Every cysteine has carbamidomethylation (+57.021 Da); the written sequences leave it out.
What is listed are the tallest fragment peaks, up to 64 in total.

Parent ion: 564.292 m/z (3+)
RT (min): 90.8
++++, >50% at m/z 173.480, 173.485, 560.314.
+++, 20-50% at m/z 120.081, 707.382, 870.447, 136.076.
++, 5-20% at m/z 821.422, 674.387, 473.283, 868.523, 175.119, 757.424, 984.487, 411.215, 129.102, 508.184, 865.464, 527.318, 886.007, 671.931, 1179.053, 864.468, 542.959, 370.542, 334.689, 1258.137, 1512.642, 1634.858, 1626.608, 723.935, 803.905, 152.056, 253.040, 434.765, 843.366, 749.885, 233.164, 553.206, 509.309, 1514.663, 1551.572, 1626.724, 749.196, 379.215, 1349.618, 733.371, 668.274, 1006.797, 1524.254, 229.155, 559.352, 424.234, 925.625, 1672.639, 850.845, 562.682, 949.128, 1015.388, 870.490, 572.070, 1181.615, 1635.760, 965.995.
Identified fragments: 175.119 y1 +R; 473.283 y4 +NAI; 560.314 y5 +S; 707.382 y6 +F; 870.447 y7 +Y; 527.318 b5; 674.387 b6 +F; 821.422 b7 +M[Oxidation]; 411.215 b7^2; 984.487 b8 +Y; 509.309 b5-H2O; 757.424 b7-CH4SO; 542.959 parent-CH4SO^3; 120.081 F immonium; 136.076 Y immonium
Ranking:
  KPLTSFM[Oxidation]YFSNAIR	confident
Mods: oxidation on M7
Formula: C78H119N19O21S
Calculated monoisotopic mass: 1689.8549 Da
Bonds covered: 7 of 13
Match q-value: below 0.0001

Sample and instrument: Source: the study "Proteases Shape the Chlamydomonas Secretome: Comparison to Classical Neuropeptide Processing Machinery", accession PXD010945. Organism of origin: Chlamydomonas reinhardtii. The sample: material: soluble secretome of mating gametes; extract: SDS-PAGE gel slice, tryptic digest. The enzyme used for digestion was trypsin. Instrument: Orbitrap Fusion; fragmentation: HCD.